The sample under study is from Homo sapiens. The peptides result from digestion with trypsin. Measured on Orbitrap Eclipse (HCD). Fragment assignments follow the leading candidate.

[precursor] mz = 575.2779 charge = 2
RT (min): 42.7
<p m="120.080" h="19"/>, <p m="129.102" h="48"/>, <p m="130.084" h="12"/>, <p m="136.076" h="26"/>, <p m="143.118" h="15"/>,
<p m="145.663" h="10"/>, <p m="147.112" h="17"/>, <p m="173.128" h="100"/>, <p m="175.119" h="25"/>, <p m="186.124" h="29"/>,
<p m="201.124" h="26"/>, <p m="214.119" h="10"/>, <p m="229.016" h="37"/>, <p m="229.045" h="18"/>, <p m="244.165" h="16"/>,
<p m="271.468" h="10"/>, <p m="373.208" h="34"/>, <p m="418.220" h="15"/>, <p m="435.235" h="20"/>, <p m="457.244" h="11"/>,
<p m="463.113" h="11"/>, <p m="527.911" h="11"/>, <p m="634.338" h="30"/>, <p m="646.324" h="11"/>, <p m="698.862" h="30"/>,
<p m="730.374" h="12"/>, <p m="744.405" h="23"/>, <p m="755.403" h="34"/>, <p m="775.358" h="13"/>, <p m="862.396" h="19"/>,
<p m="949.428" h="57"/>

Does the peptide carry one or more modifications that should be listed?
Yes, as follows: carbamidomethylation on C7.

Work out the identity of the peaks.
a2 173.128, y8 949.428, y1-H2O 129.102, y3 373.208, b2 201.124, y7 862.396, y1 147.112, y6 775.358, y1-NH3 130.084, y5 646.324

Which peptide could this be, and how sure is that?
{"SLSSELC(+57.02)PEK": "secure"}

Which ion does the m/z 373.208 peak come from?
The peak at m/z 373.208 is assigned to y3, which represents the last 3 residues (PEK), charge 1+.